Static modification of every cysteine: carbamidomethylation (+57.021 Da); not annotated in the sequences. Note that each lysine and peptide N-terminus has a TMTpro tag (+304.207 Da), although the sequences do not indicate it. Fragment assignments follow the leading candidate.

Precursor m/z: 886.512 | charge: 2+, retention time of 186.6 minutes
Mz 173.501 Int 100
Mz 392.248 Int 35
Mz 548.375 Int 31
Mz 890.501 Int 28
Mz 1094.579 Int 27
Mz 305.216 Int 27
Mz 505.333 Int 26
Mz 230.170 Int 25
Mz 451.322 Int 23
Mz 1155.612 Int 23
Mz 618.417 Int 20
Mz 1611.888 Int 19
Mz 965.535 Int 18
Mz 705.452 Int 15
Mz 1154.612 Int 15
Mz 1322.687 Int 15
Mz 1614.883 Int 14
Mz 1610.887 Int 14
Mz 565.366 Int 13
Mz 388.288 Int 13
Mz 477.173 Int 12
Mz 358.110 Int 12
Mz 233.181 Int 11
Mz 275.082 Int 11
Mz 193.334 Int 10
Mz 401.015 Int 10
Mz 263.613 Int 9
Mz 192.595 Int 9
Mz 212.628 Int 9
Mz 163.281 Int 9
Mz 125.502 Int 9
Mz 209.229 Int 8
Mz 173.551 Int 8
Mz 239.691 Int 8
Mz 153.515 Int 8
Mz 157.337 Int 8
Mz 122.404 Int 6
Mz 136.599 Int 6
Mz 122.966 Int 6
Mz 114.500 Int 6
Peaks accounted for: [(305.216, "whole tag"), (392.248, "b1"), (451.322, "y1"), (505.333, "b2"), (565.366, "y2"), (618.417, "b3"), (705.452, "b4"), (965.535, "b6"), (1094.579, "b7"), (1154.612, "y7")]
Best match: SLISMEEINK
Conf.: 0.99
Could also be: none in contention
Mods: only the fixed ones
Calculated mass: 1771.0047 Da
Matched intensity: 33%
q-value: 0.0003
Source protein: Translin-associated protein X (Tsnax, Q9QZE7)
Residues: 141-150
Taxon: Mus musculus
Observed mass: 1771.009 Da
Stretches of unproven order: M5-E6

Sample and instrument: Sample: Mus musculus. The proteins underwent trypsin digestion. The instrument was Orbitrap Fusion, and the fragmentation method was HCD.